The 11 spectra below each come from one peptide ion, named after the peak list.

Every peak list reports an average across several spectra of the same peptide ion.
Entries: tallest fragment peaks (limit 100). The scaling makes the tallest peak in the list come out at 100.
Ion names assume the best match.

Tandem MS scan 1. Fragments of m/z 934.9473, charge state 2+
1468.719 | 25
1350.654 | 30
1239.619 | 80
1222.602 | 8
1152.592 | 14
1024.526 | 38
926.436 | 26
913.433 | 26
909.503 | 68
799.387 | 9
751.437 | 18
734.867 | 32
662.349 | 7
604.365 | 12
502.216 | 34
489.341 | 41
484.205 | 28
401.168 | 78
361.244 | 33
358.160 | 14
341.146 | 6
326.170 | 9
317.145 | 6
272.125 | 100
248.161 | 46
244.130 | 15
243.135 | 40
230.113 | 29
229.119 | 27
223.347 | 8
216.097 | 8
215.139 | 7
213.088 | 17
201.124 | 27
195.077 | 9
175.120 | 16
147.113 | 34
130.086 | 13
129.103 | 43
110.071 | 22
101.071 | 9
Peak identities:
y1 +K	147.113
y2 +T	248.161
y3 +L	361.244
y4 +K	489.341
y5 +D	604.365
y6 +F	751.437
y8 +GT	909.503
y9 +D	1024.526
y10 +Q	1152.592
y11 +S	1239.619
y13 +TQ	1468.719
y13^2	734.867
y14^2 +E	799.387
b2 +[Carbamyl]-DL	272.125
b3 +E	401.168
b4 +T	502.216
y1-18	129.103
y1-17	130.086
y11-17	1222.602
y12-17	1350.654
b4-18	484.205
a2	244.130
precursor-17^2	926.436
internal-LT	215.139
internal-QS	216.097
internal-TQ	230.113
internal-LE	243.135
internal-TQS	317.145
Imm-Q	101.071
Proposed peptides:
1. [Carbamyl]-DLETQSQDGTFDKLTK	99%
Modifications: carbamylation on the N-terminus | Calculated mass: 1867.8800 Da | Source protein: Small ribosomal subunit protein uS2 (rpsB, P0A7V0)

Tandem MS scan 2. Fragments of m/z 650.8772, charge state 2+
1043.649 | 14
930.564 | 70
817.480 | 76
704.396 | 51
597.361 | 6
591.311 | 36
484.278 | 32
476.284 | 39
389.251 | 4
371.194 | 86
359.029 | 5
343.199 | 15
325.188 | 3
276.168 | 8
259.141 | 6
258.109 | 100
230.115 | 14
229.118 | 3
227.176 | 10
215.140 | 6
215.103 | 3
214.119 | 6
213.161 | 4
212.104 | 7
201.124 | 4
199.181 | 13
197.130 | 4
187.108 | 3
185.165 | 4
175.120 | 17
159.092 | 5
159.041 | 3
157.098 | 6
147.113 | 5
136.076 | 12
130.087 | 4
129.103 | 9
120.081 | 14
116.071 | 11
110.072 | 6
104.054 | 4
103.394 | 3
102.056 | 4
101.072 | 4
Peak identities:
y1 +R	175.120
y2 +T	276.168
y3 +I	389.251
y4 +S	476.284
y5 +D	591.311
y6 +L	704.396
y7 +L	817.480
y8 +I	930.564
y9 +I	1043.649
b1 +[Carbamyl]-D	159.041
b2 +V	258.109
b3 +I	371.194
b4 +I	484.278
b5 +L	597.361
y2-17	259.141
a2	230.115
a3	343.199
internal-VI-28	185.165
internal-IT-18	197.130
internal-II-28	199.181
internal-SI	201.124
internal-VI	213.161
internal-IT	215.140
internal-II	227.176
internal-LD	229.118
Proposed peptides:
1. [Carbamyl]-DVIILLDSITR	99%
Modifications: carbamylation on the N-terminus | Calculated mass: 1299.7398 Da | Source protein: Transcription termination factor Rho (rho, P0AG30)

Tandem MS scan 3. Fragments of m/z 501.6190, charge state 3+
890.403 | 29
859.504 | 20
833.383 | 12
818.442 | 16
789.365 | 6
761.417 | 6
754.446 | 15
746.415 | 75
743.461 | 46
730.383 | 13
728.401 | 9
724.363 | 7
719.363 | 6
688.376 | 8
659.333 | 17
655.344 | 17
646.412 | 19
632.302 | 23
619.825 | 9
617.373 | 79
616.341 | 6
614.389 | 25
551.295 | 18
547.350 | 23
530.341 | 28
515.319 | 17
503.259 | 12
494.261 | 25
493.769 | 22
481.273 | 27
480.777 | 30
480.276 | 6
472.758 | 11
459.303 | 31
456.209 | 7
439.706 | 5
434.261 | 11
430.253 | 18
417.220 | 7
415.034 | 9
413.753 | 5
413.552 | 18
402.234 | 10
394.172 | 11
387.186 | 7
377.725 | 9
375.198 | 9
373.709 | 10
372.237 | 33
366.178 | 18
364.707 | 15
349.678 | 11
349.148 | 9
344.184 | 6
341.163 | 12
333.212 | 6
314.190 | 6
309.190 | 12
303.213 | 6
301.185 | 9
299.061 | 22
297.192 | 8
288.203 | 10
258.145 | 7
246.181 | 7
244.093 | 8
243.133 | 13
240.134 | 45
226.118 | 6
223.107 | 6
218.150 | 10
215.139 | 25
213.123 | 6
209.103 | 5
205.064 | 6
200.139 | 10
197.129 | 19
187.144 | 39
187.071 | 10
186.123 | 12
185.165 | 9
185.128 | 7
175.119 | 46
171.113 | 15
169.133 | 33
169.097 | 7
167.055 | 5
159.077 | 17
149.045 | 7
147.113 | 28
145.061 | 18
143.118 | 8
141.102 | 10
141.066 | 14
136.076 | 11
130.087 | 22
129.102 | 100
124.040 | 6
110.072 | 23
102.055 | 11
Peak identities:
y1 +K	147.113
y2 +V	246.181
y3 +S	333.212
y4 +T	434.261
y5 +L	547.350
y6 +V	646.412
y7 +P	743.461
y7^2	372.237
y10^2 +GKT	515.319
b6	659.333
y1-18	129.102
y1-17	130.087
y8-18^2	413.753
b2-18	226.118
b4-18	456.209
Imm-E	102.055
Proposed peptides:
1. KDETGKTPVLTSVK	99%
Modifications: none | Calculated mass: 1501.8352 Da | Source protein: Aspartate aminotransferase (aspC, P00509)

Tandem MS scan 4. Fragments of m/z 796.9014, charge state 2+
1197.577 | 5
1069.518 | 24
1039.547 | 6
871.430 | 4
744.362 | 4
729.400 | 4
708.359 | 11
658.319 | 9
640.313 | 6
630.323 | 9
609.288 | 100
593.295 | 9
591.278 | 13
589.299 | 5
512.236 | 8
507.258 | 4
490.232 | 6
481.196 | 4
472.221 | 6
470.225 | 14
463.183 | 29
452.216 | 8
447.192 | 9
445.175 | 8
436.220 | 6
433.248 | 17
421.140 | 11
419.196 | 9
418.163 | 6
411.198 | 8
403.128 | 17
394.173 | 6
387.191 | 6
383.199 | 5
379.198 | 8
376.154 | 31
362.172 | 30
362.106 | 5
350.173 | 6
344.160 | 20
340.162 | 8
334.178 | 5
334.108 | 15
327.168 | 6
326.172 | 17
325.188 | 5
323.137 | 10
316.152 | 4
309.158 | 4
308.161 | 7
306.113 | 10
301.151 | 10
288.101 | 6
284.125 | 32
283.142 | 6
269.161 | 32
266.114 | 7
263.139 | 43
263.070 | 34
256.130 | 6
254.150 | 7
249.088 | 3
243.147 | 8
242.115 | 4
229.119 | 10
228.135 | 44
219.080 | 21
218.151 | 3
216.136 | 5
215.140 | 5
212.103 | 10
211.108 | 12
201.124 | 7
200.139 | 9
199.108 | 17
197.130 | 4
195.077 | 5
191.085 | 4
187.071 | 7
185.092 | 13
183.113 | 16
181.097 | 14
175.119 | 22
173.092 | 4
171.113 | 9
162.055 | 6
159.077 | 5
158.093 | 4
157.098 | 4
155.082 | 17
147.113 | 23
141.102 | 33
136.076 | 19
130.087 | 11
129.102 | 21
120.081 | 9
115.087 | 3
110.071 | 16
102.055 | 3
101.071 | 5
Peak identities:
y1 +K	147.113
y2 +Y[Oxidation]	326.172
y4 +GE	512.236
y5 +P	609.288
y6 +V	708.359
y9 +PTY	1069.518
y11 +GA	1197.577
b2 +IN	228.135
b3 +P	325.188
y1-18	129.102
y1-17	130.087
y5-18	591.278
b2-17	211.108
b3-17	308.161
b4-17	379.198
b6-17	507.258
a2	200.139
internal-VPG	254.150
internal-PGE-18	266.114
internal-NPA	283.142
internal-PGE	284.125
internal-GAPT	327.168
internal-NPAG	340.162
internal-PTY-18	344.160
internal-PTY	362.172
internal-VPGE	383.199
internal-PGEY[Oxidation]	463.183
Imm-E	102.055
Imm-Y	136.076
Proposed peptides:
1. INPAGAPTYVPGEY[Oxidation]K	99%
Modifications: oxidation on Y14 | Calculated mass: 1591.7882 Da | Source protein: Trigger factor (tig, P0A850)

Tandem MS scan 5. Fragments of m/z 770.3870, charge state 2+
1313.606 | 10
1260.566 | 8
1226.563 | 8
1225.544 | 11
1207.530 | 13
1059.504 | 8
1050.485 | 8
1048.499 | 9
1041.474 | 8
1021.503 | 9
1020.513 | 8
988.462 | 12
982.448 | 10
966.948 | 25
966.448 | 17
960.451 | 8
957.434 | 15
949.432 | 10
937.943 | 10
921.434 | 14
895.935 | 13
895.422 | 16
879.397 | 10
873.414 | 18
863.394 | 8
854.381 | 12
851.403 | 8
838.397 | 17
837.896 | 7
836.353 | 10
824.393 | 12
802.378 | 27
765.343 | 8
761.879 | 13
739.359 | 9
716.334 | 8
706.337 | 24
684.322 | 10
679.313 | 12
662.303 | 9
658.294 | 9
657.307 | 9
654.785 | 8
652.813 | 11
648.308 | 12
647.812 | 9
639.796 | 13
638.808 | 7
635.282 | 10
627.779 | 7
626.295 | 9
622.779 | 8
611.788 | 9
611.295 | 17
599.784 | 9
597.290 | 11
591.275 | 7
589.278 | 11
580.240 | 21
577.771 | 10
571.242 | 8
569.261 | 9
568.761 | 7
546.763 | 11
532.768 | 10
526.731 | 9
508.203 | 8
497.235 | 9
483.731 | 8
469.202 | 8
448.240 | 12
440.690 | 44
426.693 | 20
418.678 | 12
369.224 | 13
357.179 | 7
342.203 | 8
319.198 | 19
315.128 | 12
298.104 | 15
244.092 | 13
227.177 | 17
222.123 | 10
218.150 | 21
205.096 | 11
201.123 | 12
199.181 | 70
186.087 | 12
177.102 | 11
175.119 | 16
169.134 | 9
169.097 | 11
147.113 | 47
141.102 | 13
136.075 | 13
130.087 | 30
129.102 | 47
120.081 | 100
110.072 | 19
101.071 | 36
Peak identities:
y1 +K	147.113
y2 +A	218.150
y3 +T	319.198
y4 +E	448.240
y11^2	599.784
y12 +D	1313.606
y12^2	657.307
b2 +LI	227.177
b3 +D	342.203
y1-18	129.102
y1-17	130.087
y2-17	201.123
y9-17	982.448
y11-17^2	591.275
a2	199.181
precursor-17^2	761.879
internal-DQA	315.128
internal-IDQ	357.179
Imm-Q	101.071
Proposed peptides:
1. LIDQATAEIVETAK plus a potassium ion in place of a proton (+37.956 Da), site not determined	90%
Source protein: Small ribosomal subunit protein uS10 (rpsJ, P0A7R5)

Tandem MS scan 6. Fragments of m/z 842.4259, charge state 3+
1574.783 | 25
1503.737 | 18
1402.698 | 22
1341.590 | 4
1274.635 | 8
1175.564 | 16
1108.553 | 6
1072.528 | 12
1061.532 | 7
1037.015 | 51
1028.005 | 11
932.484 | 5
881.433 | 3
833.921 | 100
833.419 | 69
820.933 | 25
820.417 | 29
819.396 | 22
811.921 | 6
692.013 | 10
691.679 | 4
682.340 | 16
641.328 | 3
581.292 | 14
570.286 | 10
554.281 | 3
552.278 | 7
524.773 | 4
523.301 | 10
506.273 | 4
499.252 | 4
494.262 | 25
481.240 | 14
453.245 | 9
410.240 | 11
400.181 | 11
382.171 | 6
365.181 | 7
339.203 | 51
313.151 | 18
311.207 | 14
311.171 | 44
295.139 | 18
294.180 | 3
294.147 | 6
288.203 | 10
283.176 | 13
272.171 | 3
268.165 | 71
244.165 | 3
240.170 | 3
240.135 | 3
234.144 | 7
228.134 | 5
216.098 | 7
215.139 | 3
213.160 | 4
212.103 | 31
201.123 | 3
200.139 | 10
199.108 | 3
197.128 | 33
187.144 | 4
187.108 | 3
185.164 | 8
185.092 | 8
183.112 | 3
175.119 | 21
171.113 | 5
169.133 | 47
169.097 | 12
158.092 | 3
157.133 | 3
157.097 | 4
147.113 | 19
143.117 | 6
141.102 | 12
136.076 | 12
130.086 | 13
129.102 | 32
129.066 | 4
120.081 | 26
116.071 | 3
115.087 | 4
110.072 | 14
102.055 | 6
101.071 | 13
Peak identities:
y1 +K	147.113
y2 +S	234.144
y3^2 +Y	199.108
y4 +P	494.262
y5 +S	581.292
y6 +T	682.340
y7 +H	819.396
y8 +I	932.484
y9 +E	1061.532
y10 +N	1175.564
y11 +V	1274.635
y13 +GA	1402.698
y14 +T	1503.737
y15 +A	1574.783
y20^2	1037.015
y21^2 +A	1072.528
b2 +[Carbamyl]-AP	212.103
b3 +V	311.171
b5 +AA	453.245
y1-18	129.102
y1-17	130.086
y20-18^2	1028.005
a3	283.176
internal-GAV	228.134
internal-AAP	240.135
internal-PVA	268.165
internal-PSQ-18	295.139
internal-PSQ	313.151
internal-PVAA	339.203
internal-PSQS	400.181
internal-EIHT	481.240
internal-PSQSV	499.252
internal-PSQSVA	570.286
Imm-Q	101.071
Imm-E	102.055
Imm-H	110.072
Imm-Y	136.076
Proposed peptides:
1. [Carbamyl]-APVAAPSQSVATGAVNEIHTSPYSK	99%
Modifications: carbamylation on the N-terminus | Calculated mass: 2524.2558 Da | Source protein: Sulfite reductase [NADPH] flavoprotein alpha-component (cysJ, P38038)

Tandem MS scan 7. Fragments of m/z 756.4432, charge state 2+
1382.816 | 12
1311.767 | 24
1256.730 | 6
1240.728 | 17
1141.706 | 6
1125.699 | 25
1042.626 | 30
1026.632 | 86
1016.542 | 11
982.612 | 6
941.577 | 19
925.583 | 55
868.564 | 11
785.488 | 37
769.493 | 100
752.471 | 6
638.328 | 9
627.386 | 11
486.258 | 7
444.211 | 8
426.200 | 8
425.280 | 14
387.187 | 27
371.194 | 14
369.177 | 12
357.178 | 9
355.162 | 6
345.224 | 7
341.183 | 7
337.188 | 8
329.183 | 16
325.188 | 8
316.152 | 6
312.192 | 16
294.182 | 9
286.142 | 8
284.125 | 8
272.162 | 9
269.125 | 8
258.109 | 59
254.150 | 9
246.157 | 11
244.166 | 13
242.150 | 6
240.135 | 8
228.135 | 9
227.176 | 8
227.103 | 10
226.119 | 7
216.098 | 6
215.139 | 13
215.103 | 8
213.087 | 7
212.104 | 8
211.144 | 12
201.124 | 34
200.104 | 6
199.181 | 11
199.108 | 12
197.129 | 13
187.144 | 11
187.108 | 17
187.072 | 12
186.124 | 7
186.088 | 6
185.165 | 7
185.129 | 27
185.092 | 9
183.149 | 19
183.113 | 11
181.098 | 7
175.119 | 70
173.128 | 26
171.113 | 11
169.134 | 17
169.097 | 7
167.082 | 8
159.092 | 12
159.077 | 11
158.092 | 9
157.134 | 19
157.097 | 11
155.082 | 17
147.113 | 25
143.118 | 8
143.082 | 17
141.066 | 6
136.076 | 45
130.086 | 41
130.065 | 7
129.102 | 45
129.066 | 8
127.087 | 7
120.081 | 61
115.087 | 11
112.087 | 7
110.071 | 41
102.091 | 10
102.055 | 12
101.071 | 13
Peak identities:
y1 +R	175.119
y2 +A	246.157
y3 +V	345.224
y7	769.493
y8 +V	868.564
y9 +G	925.583
y10 +T	1026.632
y11 +V	1125.699
y12 +D	1240.728
y13 +A	1311.767
b2 +L[Oxidation]A	201.124
b3 +A	272.162
b4 +D	387.187
b5 +V	486.258
y1-17	158.092
y7-17	752.471
b2-18	183.113
b3-18	254.150
b4-18	369.177
a1	102.091
a2	173.128
a3	244.166
internal-AAD	258.109
internal-ADV	286.142
internal-PTL-18	294.182
internal-PTL	312.192
internal-DVT	316.152
internal-AADV	357.178
internal-PTLL	425.280
Imm-R-17	112.087
Proposed peptides:
1. L[Oxidation]AADVTGVPTLLVAR	99%
Modifications: oxidation on L1 | Calculated mass: 1510.8719 Da | Source protein: Isocitrate lyase (aceA, P0A9G6)

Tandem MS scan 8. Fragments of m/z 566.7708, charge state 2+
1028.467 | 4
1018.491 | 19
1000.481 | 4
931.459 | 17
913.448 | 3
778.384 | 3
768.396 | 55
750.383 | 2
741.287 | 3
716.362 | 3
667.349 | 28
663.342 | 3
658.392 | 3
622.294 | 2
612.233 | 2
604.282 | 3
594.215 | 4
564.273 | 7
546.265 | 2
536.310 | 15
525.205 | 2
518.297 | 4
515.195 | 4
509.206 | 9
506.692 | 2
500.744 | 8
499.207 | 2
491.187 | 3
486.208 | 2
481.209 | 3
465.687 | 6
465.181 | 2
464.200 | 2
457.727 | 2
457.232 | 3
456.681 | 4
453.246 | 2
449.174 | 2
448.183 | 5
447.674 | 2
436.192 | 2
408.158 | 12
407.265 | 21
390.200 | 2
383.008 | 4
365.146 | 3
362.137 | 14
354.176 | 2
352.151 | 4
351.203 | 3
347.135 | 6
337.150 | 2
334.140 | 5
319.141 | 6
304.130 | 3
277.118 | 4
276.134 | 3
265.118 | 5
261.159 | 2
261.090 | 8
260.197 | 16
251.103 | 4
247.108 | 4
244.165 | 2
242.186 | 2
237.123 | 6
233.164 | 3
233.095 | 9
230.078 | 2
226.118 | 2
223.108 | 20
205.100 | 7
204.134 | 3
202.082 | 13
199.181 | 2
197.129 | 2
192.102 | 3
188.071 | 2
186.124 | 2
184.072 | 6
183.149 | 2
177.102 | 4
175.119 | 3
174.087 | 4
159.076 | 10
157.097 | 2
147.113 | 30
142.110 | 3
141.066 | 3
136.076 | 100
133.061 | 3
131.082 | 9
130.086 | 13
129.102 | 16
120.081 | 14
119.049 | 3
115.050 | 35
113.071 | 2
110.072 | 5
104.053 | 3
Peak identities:
y1 +K	147.113
y2 +L	260.197
y3 +F	407.265
y4 +E	536.310
y5 +M	667.349
y6 +T	768.396
y7 +Y	931.459
y8 +S	1018.491
b1 +[Carbamyl]-A	115.050
b2 +S	202.082
b3 +Y	365.146
y1-18	129.102
y1-17	130.086
y2-18	242.186
y4-18	518.297
y6-18	750.383
y7-18	913.448
y7-18^2	457.232
y8-18	1000.481
y8-18^2	500.744
b2-18	184.072
b3-18	347.135
b4-18	448.183
a2	174.087
a3	337.150
internal-TM-28	205.100
internal-SY-28	223.108
internal-TM	233.095
internal-FL-28	233.164
internal-YT-28	237.123
internal-YT-18	247.108
internal-SY	251.103
internal-ME	261.090
internal-FL	261.159
internal-YT	265.118
internal-EF	277.118
internal-SYT-18	334.140
internal-SYT	352.151
internal-TME	362.137
internal-EFL	390.200
internal-MEF	408.158
internal-TMEF	509.206
internal-YTME	525.205
Imm-M	104.053
Imm-F	120.081
Imm-Y	136.076
y7-18^2+i	457.727
Proposed peptides:
1. [Carbamyl]-ASYTMEFLK	99%
Modifications: carbamylation on the N-terminus | Calculated mass: 1131.5270 Da | Source protein: Elongation factor G (fusA, P0A6M8)

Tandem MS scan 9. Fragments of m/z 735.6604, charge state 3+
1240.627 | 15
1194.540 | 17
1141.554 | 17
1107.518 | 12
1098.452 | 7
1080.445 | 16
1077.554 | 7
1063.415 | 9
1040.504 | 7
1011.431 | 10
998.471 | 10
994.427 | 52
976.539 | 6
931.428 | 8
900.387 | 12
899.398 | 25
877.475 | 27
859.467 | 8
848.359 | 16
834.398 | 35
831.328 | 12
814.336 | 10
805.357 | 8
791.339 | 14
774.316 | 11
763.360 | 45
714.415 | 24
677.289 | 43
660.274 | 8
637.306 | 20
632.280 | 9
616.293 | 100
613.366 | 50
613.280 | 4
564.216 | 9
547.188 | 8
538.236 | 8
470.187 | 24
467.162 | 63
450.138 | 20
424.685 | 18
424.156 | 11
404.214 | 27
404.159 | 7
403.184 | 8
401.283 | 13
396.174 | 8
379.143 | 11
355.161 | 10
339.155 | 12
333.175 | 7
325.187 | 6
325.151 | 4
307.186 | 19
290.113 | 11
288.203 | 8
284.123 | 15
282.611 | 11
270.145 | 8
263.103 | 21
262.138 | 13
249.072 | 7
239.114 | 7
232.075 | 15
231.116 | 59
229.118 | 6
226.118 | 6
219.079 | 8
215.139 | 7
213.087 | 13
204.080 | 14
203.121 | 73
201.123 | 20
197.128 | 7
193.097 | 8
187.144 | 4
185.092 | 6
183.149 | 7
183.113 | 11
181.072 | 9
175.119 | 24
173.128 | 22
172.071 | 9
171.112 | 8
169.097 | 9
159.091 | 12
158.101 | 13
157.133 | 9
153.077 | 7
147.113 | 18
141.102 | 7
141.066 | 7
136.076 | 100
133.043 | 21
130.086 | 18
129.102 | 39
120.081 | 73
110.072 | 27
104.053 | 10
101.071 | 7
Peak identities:
y1 +K	147.113
y2 +D	262.138
y3 +A	333.175
y4 +A	404.214
y6 +PD	616.293
y7 +F	763.360
y8 +A	834.398
y9 +C[Carbamidomethyl]	994.427
y10 +I	1107.518
y11 +S	1194.540
b1 +[Carbamyl]-H	181.072
b4 +GDN	467.162
b5 +P	564.216
b5^2	282.611
b6 +L	677.289
b6^2	339.155
b7 +N	791.339
b7^2	396.174
b8 +G	848.359
b8^2	424.685
b9 +Y	1011.431
b10 +S	1098.452
y1-18	129.102
y1-17	130.086
b4-17	450.138
b5-17	547.188
b6-17	660.274
b7-17	774.316
b8-17	831.328
b10-18	1080.445
a1	153.077
internal-NG	172.071
internal-SI-28	173.128
internal-SI-18	183.113
internal-PD-28	185.092
internal-SI	201.123
internal-C[Carbamidomethyl]A-28	204.080
internal-PD	213.087
internal-C[Carbamidomethyl]A	232.075
internal-PDA	284.123
internal-NPL	325.187
internal-PDAA	355.161
internal-C[Carbamidomethyl]AF	379.143
internal-PDAAD	470.187
Imm-H	110.072
Imm-F	120.081
Imm-C(cam)	133.043
Imm-Y	136.076
Proposed peptides:
1. [Carbamyl]-HGDNPLNGYSIC[Carbamidomethyl]AFPDAADK	99%
Modifications: carbamylation on the N-terminus and carbamidomethylation on C12 | Calculated mass: 2203.9593 Da | Source protein: Protein/nucleic acid deglycase 1 (hchA, P31658)

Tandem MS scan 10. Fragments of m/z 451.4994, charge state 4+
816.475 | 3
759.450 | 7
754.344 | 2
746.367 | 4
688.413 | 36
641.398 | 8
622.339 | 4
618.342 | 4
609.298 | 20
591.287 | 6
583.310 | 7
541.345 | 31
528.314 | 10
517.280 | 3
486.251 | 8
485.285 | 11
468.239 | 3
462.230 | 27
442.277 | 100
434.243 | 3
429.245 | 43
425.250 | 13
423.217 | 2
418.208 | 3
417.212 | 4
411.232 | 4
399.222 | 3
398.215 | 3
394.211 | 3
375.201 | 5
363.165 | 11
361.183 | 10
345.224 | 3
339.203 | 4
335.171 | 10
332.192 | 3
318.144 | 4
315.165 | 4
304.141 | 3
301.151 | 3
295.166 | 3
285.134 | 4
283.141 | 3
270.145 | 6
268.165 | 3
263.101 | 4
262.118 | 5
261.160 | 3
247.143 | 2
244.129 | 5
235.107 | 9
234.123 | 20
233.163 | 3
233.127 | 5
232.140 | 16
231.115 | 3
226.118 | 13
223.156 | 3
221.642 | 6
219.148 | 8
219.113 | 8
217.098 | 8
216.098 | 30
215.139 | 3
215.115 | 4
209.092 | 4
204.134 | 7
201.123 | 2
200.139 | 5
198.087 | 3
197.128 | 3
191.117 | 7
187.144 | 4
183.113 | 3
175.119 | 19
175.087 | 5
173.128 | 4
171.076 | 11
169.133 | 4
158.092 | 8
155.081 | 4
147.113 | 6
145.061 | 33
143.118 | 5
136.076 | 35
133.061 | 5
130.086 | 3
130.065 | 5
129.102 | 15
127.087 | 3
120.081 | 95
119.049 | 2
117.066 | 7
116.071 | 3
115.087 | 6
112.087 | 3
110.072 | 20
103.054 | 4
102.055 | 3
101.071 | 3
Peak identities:
y1 +R	175.119
y3 +GI	345.224
y4 +P	442.277
y4^2	221.642
y5 +V	541.345
y6 +F	688.413
y7 +A	759.450
y8 +G	816.475
y1-17	158.092
y4-17	425.250
a1	102.055
internal-SGA-18	198.087
internal-SGA	216.098
internal-PGI	268.165
internal-SGAF	363.165
internal-GAFV	375.201
Imm-R-17	112.087
Imm-F	120.081
internal-SGA+i	217.098
Proposed peptides:
1. ETADNLKKSGAFVPGIR	90%
Modifications: none | Calculated mass: 1801.9686 Da | Source protein: Protein translocase subunit SecY (secY, P0AGA2)

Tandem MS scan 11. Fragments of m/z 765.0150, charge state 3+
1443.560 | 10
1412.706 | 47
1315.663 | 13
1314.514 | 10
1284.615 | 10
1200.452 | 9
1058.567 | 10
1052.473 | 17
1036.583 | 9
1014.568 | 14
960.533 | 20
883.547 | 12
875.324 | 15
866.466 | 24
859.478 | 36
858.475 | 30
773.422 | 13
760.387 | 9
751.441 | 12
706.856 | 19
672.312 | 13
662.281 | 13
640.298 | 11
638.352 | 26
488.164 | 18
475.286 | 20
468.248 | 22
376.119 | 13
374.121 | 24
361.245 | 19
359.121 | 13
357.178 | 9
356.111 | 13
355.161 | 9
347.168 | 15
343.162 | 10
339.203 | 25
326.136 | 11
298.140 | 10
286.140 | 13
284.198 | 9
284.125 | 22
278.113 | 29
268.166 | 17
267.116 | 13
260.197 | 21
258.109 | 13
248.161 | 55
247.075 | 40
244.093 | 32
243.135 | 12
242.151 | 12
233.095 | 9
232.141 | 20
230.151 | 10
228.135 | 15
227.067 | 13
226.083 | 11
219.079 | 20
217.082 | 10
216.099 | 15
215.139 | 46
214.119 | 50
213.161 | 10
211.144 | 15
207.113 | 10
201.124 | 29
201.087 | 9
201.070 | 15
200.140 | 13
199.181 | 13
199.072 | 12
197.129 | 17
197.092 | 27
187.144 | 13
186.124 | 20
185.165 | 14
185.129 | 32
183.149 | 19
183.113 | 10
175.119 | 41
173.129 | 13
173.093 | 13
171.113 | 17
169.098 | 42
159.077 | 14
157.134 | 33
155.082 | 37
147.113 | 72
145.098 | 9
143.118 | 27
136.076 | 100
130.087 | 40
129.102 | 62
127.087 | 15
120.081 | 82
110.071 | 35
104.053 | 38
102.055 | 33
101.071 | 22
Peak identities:
y1 +K	147.113
y2 +T	248.161
y3 +L	361.245
y4 +N	475.286
y5 +Y	638.352
y6 +I	751.441
y7 +D	866.466
y12	1315.663
y13 +P	1412.706
y13^2	706.856
b2 +VN	214.119
b3 +E	343.162
y1-18	129.102
y1-17	130.087
y2-18	230.151
b2-17	197.092
b3-17	326.136
a2	186.124
internal-AGI	242.151
internal-GID	286.140
internal-EDE-18	356.111
internal-AGID	357.178
internal-NED	359.121
internal-EDE	374.121
internal-DEM	376.119
internal-NEDE	488.164
Imm-E	102.055
Imm-M	104.053
Imm-Y	136.076
Proposed peptides:
1. VNEDEMYPGEAGIDIYNLTK with a sodium ion in place of a proton (+21.982 Da) (unlocalised)	99%
Source protein: DNA-directed RNA polymerase subunit beta (rpoB, P0A8V2)

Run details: Organism of origin: Escherichia coli. Frag. method: HCD.